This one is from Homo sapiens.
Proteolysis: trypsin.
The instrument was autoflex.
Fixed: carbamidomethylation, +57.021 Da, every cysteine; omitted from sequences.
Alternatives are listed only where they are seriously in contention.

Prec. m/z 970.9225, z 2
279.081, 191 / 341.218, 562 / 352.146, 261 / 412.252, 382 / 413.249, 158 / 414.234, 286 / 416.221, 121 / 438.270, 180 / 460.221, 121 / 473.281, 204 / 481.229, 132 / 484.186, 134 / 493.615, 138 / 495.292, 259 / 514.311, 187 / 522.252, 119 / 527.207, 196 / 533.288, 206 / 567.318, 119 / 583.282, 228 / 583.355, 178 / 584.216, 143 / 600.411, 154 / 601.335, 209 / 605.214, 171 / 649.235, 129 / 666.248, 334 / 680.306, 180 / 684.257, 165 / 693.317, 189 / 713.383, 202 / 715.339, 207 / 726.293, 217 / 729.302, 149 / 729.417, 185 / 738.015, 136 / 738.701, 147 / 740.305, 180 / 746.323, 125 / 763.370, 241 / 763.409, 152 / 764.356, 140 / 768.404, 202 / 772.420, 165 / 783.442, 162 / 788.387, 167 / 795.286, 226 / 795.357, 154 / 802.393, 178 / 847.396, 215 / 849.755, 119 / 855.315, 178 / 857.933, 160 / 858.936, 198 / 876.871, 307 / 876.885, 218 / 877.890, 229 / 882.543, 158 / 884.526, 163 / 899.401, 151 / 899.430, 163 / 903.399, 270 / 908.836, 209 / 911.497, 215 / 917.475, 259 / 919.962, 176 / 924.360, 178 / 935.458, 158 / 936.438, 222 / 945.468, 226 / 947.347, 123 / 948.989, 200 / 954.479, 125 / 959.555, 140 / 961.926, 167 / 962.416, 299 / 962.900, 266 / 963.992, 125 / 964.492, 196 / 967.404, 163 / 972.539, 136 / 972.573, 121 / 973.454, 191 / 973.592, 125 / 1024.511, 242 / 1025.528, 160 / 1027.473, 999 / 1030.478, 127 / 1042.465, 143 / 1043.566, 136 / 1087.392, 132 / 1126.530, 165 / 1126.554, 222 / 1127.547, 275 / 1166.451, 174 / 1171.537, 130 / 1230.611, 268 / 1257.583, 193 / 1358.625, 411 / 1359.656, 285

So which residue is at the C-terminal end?
Arginine [R].

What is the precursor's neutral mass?
1939.830 Da = 2 × (m/z − 1.00728).

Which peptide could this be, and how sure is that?
STYCATMVQHCEALNR
Posterior probability: 0.99

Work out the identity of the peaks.
352.146	b_3
473.281	y_4
666.248	b_6-H2O
684.257	b_6
715.339	y_12^2
795.357	y_13^2
876.885	y_14^2
899.401	y_7
961.926	p-H2O^2
962.416	p-NH3^2
1027.473	y_8
1126.554	y_9
1127.547	y_9 isotope
1257.583	y_10
1358.625	y_11
Another precursor seems to contribute: NLIATAQAQNQQQTEGVK, charge 2, m/z 971.50; its peaks: b_3 341.218, b_4 412.252, b_9 911.497, y_11 1230.611